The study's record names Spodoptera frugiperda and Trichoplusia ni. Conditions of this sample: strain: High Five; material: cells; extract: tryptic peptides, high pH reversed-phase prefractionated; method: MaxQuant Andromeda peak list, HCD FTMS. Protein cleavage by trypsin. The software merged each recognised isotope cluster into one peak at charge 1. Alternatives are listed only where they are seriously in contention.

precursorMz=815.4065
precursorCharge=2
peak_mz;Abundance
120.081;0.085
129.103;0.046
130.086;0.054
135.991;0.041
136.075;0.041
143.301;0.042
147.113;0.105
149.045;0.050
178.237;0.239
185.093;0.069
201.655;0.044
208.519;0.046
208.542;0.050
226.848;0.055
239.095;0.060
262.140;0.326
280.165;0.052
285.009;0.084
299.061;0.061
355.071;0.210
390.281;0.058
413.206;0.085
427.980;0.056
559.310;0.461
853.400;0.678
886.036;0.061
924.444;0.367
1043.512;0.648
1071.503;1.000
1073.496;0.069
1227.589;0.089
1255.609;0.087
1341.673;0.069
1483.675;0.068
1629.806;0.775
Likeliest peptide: RTWFFDAFPSIDK, 99%
Matched intensity: 74% | Bond coverage: 5 of 12 | Precursor neutral mass: 1628.798 Da | Order not fixed by the main ion series: R1-D6, P9-I11
Assigned peaks: 120.081 -> imm F, 129.103 -> y1-H2O, 130.086 -> y1-NH3, 147.113 -> y1, 185.093 -> internal-PS, 262.140 -> y2, 413.206 -> internal-PSID, 559.310 -> y5, 853.400 -> b6, 924.444 -> b7, 1043.512 -> a8, 1071.503 -> b8, 1629.806 -> precursor